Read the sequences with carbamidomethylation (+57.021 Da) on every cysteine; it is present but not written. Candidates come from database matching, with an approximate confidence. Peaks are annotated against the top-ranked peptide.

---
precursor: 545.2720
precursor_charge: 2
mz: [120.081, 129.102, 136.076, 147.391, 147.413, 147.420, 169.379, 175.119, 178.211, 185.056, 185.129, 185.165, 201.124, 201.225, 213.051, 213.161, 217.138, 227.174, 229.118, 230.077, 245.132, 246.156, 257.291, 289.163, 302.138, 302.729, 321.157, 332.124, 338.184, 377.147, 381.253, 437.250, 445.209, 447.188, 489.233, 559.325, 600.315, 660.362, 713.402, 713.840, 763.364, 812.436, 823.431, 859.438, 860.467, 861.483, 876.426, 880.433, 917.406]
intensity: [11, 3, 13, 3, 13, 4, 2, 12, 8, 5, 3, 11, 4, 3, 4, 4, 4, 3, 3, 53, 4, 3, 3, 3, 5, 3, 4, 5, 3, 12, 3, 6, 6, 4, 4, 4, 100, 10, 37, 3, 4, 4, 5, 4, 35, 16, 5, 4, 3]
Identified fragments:
y1 +R 175.119
y2 +Y 338.184
y3 +V 437.250
y4 +Y 600.315
y5 +I 713.402
y6 +F 860.467
b2 +DN 230.077
b3 +F 377.147
y2-NH3 321.157
b2-NH3 213.051
F immonium 120.081
Y immonium 136.076
Ranked matches:
1. DNFIYVYR (99%)
Modifications: none
Molecular formula: C52H72N12O14
Calculated mass: 1088.5291 Da
Precursor mass error: +0.3 ppm
Bond coverage: 6 of 7
Precursor neutral mass: 1088.529 Da
Residues whose order the peaks leave open: D1-N2

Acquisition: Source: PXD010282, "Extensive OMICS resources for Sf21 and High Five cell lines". Species in the dataset: Spodoptera frugiperda and Trichoplusia ni. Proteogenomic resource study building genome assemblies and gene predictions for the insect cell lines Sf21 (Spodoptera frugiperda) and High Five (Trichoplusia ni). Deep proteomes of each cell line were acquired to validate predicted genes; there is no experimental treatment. Sample details: strain: High Five; material: cells; extract: tryptic peptides, high pH reversed-phase prefractionated; method: MaxQuant Andromeda peak list, HCD FTMS. Peptides were generated by digestion with trypsin. Fragment peaks have been charge-reduced to 1+ wherever their charge could be determined.